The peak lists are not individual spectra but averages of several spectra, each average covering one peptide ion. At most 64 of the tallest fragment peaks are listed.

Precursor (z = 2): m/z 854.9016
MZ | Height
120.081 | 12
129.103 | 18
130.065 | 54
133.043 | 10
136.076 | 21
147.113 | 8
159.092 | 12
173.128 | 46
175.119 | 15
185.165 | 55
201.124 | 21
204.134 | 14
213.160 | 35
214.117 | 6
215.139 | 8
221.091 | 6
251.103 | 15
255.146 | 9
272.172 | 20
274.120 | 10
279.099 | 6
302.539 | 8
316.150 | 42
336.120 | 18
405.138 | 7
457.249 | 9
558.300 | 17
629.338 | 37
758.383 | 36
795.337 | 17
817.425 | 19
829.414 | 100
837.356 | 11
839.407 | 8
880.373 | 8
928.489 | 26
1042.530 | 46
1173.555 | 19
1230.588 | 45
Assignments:
175.119 → y1
272.172 → y2
457.249 → y4
558.300 → y5
629.338 → y6
758.383 → y7
829.414 → y8
928.489 → y9
1042.530 → y10
1173.555 → y11
1230.588 → y12
201.124 → b2
316.150 → b3
880.373 → b8
255.146 → y2-17
173.128 → a2
214.117 → internal-NV
221.091 → internal-YG
251.103 → internal-DY-28
279.099 → internal-DY
336.120 → internal-DYG
136.076 → immonium Y
Peptide: SIDYGMNVAEATNAPR, secure, 99%
Modified residues: none | Formula: C71H113N21O26S | Theoretical neutral mass: 1707.7886 Da | Share of listed intensity explained: 65%

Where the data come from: Origin (species): Escherichia coli. The fragmentation method was HCD.